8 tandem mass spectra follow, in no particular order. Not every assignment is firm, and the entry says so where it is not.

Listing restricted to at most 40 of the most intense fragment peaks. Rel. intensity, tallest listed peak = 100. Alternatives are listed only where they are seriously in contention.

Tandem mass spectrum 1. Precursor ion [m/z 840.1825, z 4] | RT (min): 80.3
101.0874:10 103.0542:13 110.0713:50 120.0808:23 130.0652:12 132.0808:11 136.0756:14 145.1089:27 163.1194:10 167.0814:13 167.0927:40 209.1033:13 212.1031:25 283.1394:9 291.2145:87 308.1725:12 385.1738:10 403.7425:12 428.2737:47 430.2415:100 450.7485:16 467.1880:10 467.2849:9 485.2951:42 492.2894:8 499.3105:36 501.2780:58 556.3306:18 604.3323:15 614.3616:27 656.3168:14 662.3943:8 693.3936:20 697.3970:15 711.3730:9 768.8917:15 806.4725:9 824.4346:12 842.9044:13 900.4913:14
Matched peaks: 291.2145 is y1, 485.2951 is y2, 556.3306 is y3, 693.3936 is y4, 806.4725 is y5, 403.7425 is y5(2+), 430.2415 is b3, 501.2780 is b4, 614.3616 is b5, 900.4913 is b8, 604.3323 is b11(2+), 711.3730 is b13(2+), 768.8917 is b14(2+), 467.2849 is y2-18, 697.3970 is b6-18, 209.1033 is internal AH, 212.1031 is internal PN, 283.1394 is internal PNA, 308.1725 is internal VAH, 467.1880 is internal HVDD, 110.0713 is imm H, 145.1089 is whole tag
Putative peptide: (itraq4)-VADALTNAVAHVDDM(ox)PNALSALSDLHAH(cam)K(itraq4) (20%); alternatively (itraq4)-VADALTNAVAHVDDM(ox)PNALSALSDLH(cam)AHK(itraq4) (10%); alternatively (itraq4)-VADALTNAVAHVDDMP(ox)NALSALSDLH(cam)AHK(itraq4) (10%)
Precursor neutral mass: 3356.701 Da

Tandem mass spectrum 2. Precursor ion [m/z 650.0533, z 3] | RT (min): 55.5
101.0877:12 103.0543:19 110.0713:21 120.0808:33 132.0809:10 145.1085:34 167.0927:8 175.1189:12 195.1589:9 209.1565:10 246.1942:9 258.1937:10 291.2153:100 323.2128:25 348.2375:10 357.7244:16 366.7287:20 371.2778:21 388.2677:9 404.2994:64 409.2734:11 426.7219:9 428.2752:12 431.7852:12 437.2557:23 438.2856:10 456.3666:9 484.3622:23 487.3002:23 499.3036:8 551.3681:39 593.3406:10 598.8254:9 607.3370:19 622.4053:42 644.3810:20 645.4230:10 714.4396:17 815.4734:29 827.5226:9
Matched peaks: 291.2153 is y1, 404.2994 is y2, 551.3681 is y3, 622.4053 is y4, 209.1565 is b1(2+), 645.4230 is b3, 323.2128 is b3(2+), 366.7287 is b4(2+), 487.3002 is b6(2+), 607.3370 is b8(2+), 714.4396 is b4-18, 357.7244 is b4-18(2+), 827.5226 is b5-18, 598.8254 is b8-17(2+), 644.3810 is parent-17(3+), 120.0808 is imm F, 145.1085 is whole tag
Putative peptide: (itraq4)-K(itraq4)VESLQE(-h2o)EIAFLK(itraq4) (40%); alternatively (itraq4)-K(itraq4)VESLQEE(-h2o)IAFLK(itraq4) (40%)
Precursor neutral mass: 1947.138 Da

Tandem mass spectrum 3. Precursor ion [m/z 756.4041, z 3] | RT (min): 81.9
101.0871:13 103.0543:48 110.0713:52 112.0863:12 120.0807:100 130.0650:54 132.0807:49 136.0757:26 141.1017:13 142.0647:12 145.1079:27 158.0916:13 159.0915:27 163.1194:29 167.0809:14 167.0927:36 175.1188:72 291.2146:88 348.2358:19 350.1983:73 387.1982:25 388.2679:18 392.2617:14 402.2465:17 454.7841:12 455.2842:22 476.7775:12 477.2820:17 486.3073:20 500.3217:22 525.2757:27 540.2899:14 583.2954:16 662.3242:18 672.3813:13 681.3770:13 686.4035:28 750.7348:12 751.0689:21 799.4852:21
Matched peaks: 175.1188 is y1, 387.1982 is y3, 350.1983 is y6(2+), 500.3217 is b3, 686.4035 is b4, 799.4852 is b5, 158.0916 is y1-17, 583.2954 is y5-17, 681.3770 is y6-18, 750.7348 is parent-17(3+), 525.2757 is internal PDVGR, 112.0863 is imm R-17, 159.0915 is imm W, 145.1079 is whole tag, 751.0689 is parent-17(3+) iso1
Putative peptide: (itraq4)-LVE(me)WIIVQC(cam)GPDVGRPDR (35%)
Precursor neutral mass: 2266.190 Da

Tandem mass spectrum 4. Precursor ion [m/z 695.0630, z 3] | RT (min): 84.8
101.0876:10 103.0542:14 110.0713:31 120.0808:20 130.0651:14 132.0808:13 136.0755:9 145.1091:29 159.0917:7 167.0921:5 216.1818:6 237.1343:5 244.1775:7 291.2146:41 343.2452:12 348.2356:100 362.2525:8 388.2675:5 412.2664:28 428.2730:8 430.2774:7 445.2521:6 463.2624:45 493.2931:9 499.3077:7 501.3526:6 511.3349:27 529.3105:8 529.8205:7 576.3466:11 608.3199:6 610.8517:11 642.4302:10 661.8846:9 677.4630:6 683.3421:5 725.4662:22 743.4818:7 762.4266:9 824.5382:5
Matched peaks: 291.2146 is y1, 348.2356 is y2, 463.2624 is y3, 576.3466 is y4, 762.4266 is y5, 244.1775 is b1, 343.2452 is b2, 430.2774 is b3, 642.4302 is b5, 743.4818 is b6, 445.2521 is y3-18, 412.2664 is b3-18, 511.3349 is b4-18, 725.4662 is b6-18, 824.5382 is b7-18, 216.1818 is a1, 237.1343 is internal VH, 110.0713 is imm H, 159.0917 is imm W, 145.1091 is whole tag
Putative peptide: (itraq4)-VVSVLTVVHQDWLN(deam)GK(itraq4) (99%)
Monoisotopic mass: 2082.1717 Da
Mass error: -2.2 ppm
Cleavages seen: 10 of 15
Precursor neutral mass: 2082.167 Da

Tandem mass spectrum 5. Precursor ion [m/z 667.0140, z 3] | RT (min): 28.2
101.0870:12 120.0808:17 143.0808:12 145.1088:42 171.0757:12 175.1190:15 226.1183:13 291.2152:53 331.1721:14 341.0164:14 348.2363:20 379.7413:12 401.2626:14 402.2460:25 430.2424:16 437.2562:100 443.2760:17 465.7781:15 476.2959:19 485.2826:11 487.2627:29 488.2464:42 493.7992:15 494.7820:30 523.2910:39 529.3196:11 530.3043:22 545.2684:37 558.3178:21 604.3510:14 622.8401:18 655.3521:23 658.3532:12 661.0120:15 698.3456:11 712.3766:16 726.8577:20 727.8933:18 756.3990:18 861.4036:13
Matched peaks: 291.2152 is y1, 727.8933 is y9(2+), 331.1721 is b1, 430.2424 is b2, 545.2684 is b3, 658.3532 is b4, 465.7781 is b5(2+), 523.2910 is b6(2+), 726.8577 is b9(2+), 401.2626 is y2-18, 529.3196 is y3-18, 530.3043 is y3-17, 402.2460 is a2, 661.0120 is parent-18(3+), 145.1088 is whole tag
Putative peptide: (itraq4)-E(cam)VDLK(itraq4)DYEDQQK(itraq4) (75%)
Precursor neutral mass: 1998.020 Da

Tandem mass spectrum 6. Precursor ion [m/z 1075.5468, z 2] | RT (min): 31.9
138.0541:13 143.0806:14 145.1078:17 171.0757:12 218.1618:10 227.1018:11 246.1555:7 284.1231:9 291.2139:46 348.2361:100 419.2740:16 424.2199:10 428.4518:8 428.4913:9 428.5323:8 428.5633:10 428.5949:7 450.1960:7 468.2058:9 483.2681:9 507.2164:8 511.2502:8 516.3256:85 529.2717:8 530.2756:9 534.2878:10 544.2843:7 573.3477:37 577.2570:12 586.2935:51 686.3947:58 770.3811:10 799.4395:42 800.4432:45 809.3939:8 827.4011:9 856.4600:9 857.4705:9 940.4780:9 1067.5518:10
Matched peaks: 291.2139 is y1, 348.2361 is y2, 419.2740 is y3, 516.3256 is y4, 573.3477 is y5, 686.3947 is y6, 799.4395 is y7, 856.4600 is y8, 246.1555 is b1, 529.2717 is b4, 586.2935 is b5, 770.3811 is b7, 827.4011 is b8, 940.4780 is b9, 809.3939 is b8-18, 218.1618 is a1, 143.0806 is internal GP(ox)-28, 171.0757 is internal GP(ox), 227.1018 is internal P(ox)P(ox), 284.1231 is internal GP(ox)P(ox), 468.2058 is internal P(ox)P(ox)GPS, 145.1078 is whole tag, 857.4705 is y8 iso1
Putative peptide: (itraq4)-TGP(ox)P(ox)GPSGISGPP(ox)GP(ox)P(ox)GPAGK(itraq4) (70%)
Precursor neutral mass: 2149.079 Da

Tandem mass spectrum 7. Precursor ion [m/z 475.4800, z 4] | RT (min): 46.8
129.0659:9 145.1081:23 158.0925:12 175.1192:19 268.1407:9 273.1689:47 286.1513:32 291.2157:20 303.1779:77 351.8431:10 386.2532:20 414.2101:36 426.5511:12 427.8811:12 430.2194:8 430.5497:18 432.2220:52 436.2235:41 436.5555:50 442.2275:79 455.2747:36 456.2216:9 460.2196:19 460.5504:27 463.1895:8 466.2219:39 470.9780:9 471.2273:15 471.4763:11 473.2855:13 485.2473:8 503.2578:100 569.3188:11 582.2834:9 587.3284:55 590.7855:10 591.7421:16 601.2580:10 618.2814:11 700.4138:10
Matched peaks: 175.1192 is y1, 303.1779 is y2, 432.2220 is y3, 503.2578 is y4, 273.1689 is b1, 386.2532 is b2, 473.2855 is b3, 587.3284 is b4, 700.4138 is b5, 158.0925 is y1-17, 286.1513 is y2-17, 414.2101 is y3-18, 485.2473 is y4-18, 463.1895 is y8-18(2+), 591.7421 is y10-17(2+), 455.2747 is b3-18, 569.3188 is b4-18, 470.9780 is parent-18(4+), 471.2273 is parent-17(4+), 145.1081 is whole tag, 471.4763 is parent-17(4+) iso1
Putative peptide: (itraq4)-QISNLQQSISDAEQR with a calcium ion in place of two protons (+37.947 Da); the site is not settled (90%)
Precursor neutral mass: 1897.891 Da

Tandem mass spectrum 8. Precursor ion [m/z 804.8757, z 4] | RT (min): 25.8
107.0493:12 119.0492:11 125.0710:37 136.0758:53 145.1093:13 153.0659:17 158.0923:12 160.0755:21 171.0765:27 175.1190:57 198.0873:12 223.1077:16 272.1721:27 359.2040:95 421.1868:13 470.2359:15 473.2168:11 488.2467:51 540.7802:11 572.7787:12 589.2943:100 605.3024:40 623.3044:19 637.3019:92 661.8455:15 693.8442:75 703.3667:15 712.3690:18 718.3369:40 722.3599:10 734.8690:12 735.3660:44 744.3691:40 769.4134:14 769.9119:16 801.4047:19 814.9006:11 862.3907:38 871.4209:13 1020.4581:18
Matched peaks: 175.1190 is y1, 272.1721 is y2, 359.2040 is y3, 488.2467 is y4, 589.2943 is y5, 718.3369 is y6, 862.3907 is y8, 1020.4581 is y10, 421.1868 is b2, 572.7787 is b9(2+), 637.3019 is b10(2+), 693.8442 is b11(2+), 744.3691 is b12(2+), 158.0923 is y1-17, 470.2359 is y4-18, 473.2168 is y9-18(2+), 801.4047 is b5-18, 735.3660 is b12-18(2+), 136.0758 is imm Y, 145.1093 is whole tag
Putative peptide: (itraq4)-M(ox)ELERPGGNEITRGGSTSYGTGSETESPR selected as M+1 (65%); alternatively (itraq4)-MELERP(ox)GGNEITRGGSTSYGTGSETESPR selected as M+1 (20%)
Precursor neutral mass: 3215.474 Da (M+1 peak)

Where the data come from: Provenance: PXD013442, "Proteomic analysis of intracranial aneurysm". This one is from Homo sapiens. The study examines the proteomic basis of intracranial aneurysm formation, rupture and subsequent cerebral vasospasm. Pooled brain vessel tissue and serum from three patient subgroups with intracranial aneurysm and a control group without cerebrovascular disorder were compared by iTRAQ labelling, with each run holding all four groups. Sample conditions: material: brain vessel tissue; groups in itraq mix: control and three intracranial aneurysm subgroups (pooled). Enzymatic digestion was performed using trypsin. Tandem mass spectra were obtained on LTQ Orbitrap by means of HCD fragmentation.